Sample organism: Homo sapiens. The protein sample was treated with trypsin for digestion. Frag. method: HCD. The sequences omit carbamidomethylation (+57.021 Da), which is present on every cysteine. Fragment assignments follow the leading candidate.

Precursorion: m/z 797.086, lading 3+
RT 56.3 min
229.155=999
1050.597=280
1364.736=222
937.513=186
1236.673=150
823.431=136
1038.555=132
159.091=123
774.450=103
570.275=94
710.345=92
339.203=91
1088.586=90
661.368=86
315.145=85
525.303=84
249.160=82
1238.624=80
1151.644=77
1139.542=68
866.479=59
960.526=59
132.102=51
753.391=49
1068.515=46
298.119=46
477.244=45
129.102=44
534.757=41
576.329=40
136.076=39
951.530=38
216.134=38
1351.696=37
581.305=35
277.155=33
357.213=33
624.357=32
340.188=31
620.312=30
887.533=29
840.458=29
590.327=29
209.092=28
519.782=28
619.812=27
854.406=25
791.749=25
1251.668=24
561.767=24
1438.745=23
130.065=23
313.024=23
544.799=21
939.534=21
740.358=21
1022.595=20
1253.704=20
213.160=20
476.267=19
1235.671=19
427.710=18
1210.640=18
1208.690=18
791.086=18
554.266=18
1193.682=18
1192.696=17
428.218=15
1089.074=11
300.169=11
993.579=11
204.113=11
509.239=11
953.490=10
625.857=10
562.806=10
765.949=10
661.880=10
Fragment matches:
581.305	y5
710.345	y6 +E
823.431	y7 +I
951.530	y8 +K
476.267	y8²⁺
1038.555	y9 +S
519.782	y9²⁺
1151.644	y10 +I
576.329	y10²⁺
625.857	y11²⁺ +V
661.368	y12²⁺ +A
1088.586	y20²⁺
554.266	b5
740.358	b7 +SV
854.406	b8 +N
427.710	b8²⁺
953.490	b9 +V
477.244	b9²⁺
1068.515	b10 +D
534.757	b10²⁺
1139.542	b11 +A
570.275	b11²⁺
1238.624	b12 +V
619.812	b12²⁺
1351.696	b13 +I
1438.745	b14 +S
840.458	b16²⁺ +KI
866.479	y16-NH3²⁺
561.767	b11-NH3²⁺
791.086	prec-H2O³⁺
620.312	b12²⁺ 13C
ID: GRPQDSVNVDAVISKIESTFAR - 99%
Calculated monoisotopic mass: 2388.2397 Da | Backbone bonds with an ion: 13 of 21 | Source protein: Serine/threonine-protein phosphatase 2A regulatory subunit B'' subunit beta (PPP2R3B, Q9Y5P8) | Position in protein: 133-154 | Observed mass: 2388.236 Da